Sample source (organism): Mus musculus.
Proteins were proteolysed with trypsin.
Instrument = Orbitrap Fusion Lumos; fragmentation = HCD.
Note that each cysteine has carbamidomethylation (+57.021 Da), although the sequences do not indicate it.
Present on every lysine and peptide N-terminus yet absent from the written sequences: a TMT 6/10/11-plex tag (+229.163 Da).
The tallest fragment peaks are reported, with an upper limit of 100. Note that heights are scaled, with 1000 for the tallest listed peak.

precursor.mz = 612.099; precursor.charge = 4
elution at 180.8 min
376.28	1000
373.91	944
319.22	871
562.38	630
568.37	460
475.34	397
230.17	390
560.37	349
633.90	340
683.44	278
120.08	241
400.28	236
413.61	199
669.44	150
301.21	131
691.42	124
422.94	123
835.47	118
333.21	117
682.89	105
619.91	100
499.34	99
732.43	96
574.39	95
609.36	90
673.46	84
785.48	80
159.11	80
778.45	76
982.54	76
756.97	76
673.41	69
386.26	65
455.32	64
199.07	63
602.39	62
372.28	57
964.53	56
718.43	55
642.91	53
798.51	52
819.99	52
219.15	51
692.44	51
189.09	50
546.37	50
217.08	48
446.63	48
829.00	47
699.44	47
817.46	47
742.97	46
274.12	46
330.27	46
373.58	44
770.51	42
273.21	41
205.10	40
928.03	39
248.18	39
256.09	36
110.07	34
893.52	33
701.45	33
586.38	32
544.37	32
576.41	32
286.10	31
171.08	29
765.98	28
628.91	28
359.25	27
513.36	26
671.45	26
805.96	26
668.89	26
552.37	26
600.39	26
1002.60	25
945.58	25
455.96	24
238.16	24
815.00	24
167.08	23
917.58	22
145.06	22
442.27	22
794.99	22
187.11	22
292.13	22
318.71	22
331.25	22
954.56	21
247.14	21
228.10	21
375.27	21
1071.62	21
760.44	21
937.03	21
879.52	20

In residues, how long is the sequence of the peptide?
16 residues.

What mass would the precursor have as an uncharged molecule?
The calculation (m/z − 1.00728) × 4 returns 2444.367 Da.

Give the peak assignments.
120.08	imm F
145.06	int(GS)
159.11	int(SV-CO)
187.11	int(SV)
189.09	int(SE-CO)
199.07	int(SE-H2O)
205.10	int(FG)
217.08	int(SE)
219.15	int(FV-CO)
230.17	tag ion
247.14	int(FV)
273.21	a1+
274.12	int(FGS-H2O)
292.13	int(FGS)
301.21	b1+
359.25	y1-NH3+
372.28	a2+
376.28	y1+
400.28	b2+
455.32	int(PK)
475.34	y2+
499.34	b3+
544.37	y3-H2O+
552.37	int(PPK)
560.37	b7-H3PO4++
562.38	y3+
568.37	b4-H3PO4+
602.39	int(PKF)
609.36	b7++
633.90	b8-H3PO4++
673.41	y4-H2O+
682.89	b8++
683.44	b9-H3PO4++
691.42	y4+
699.44	int(PPKF)
701.45	int(PKFV)
732.43	b9++
756.97	b10-H3PO4++
760.44	y5-H2O+
778.45	y5+
785.48	b11-H3PO4++
798.51	int(PPKFV)
805.96	b10++
817.46	y6-H2O+
829.00	b12-H3PO4++
835.47	y6+
893.52	b13-H3PO4++
937.03	b14-H3PO4++
945.58	int(PPKFVF)
964.53	y7-H2O+
982.54	y7+

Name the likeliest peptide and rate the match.
AVVS[Phospho]PPKFVFGSESVK [near certain, 99%]

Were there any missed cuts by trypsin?
The enzyme failed to cut after K7, giving a count of 1.

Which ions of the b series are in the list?
b1, b2, b3, b7, b8, b9 and b10.